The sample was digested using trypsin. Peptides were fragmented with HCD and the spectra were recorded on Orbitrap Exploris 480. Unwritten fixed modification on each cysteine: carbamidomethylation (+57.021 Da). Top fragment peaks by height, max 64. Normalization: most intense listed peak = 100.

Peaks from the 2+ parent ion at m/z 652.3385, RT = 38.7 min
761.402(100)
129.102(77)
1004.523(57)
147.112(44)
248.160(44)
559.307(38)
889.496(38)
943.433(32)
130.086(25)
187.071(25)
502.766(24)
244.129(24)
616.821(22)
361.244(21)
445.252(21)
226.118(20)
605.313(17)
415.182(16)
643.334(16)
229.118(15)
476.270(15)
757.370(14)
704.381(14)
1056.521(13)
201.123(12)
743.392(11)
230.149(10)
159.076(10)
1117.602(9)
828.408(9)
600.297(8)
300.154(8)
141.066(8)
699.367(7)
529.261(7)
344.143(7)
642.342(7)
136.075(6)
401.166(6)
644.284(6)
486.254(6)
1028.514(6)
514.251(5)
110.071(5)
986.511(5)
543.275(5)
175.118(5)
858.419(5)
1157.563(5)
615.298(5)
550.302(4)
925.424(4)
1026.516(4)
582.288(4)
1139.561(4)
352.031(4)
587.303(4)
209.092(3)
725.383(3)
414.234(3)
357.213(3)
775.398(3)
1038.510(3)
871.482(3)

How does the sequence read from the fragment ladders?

A precursor at m/z 652.3385 with charge 2+ means a neutral mass of 1302.662 Da.

y series read C-terminus first; origin at water plus a proton (19.018):
y1 147.112: +128.094 = K
y2 248.160: +101.048 = T
y3 361.244: +113.084 = L/I
y4 476.270: +115.026 = D
y5 605.313: +129.043 = E
y6 704.381: +99.068 = V
y7 761.402: +57.021 = G
y8 889.496: +128.094 = K
y9 1004.523: +115.027 = D
y10 1117.602: +113.079 = L/I
The whole peptide (MH+) lies 186.07 above the last y ion, matching tentatively W, or A + D, or E + G, order unknown

The b series is read from the N-terminus and starts from a proton (1.007):
b? 187.071: +186.064 = tentatively W, or A + D, or E + G, order unknown
b? 300.154: +113.083 = L/I
b? 415.182: +115.028 = D
b? 543.275: +128.093 = K
b? 600.297: +57.022 = G
b? 699.367: +99.070 = V
b? 828.408: +129.041 = E
b? 943.433: +115.025 = D
b? 1056.521: +113.088 = L/I
b? 1157.563: +101.042 = T
Step from the last b ion to MH+ less water: 128.10 = K

The steps fix {186.064}LDKGVEDLTK, where a mass stands for residues that they leave open. L is written for L/I.

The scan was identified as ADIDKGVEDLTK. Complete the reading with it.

- AD: calculated 186.064, observed 186.064
The peptide's calculated mass is 1302.667 Da.

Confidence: 99%
Fragment matches:
m/z 129.102: y1-18
m/z 130.086: y1-17
m/z 147.112: y1
m/z 159.076: a2
m/z 187.071: b2
m/z 201.123: int(DI-28)
m/z 229.118: int(DI)
m/z 230.149: y2-18
m/z 244.129: int(DK)
m/z 248.160: y2
m/z 300.154: b3
m/z 344.143: int(DID)
m/z 357.213: int(IDK)
m/z 361.244: y3
m/z 401.166: int(GVED)
m/z 414.234: int(IDKG)
m/z 415.182: b4
m/z 445.252: y8^2
m/z 476.270: y4
m/z 502.766: y9^2
m/z 543.275: b5
m/z 550.302: y10-18^2
m/z 559.307: y10^2
m/z 582.288: b6-18
m/z 587.303: y5-18
m/z 600.297: b6
m/z 605.313: y5
m/z 616.821: y11^2
m/z 643.334: prec-18^2
m/z 699.367: b7
m/z 704.381: y6
m/z 743.392: y7-18
m/z 761.402: y7
m/z 828.408: b8
m/z 871.482: y8-18
m/z 889.496: y8
m/z 925.424: b9-18
m/z 943.433: b9
m/z 986.511: y9-18
m/z 1004.523: y9
m/z 1038.510: b10-18
m/z 1056.521: b10
m/z 1117.602: y10
m/z 1139.561: b11-18
m/z 1157.563: b11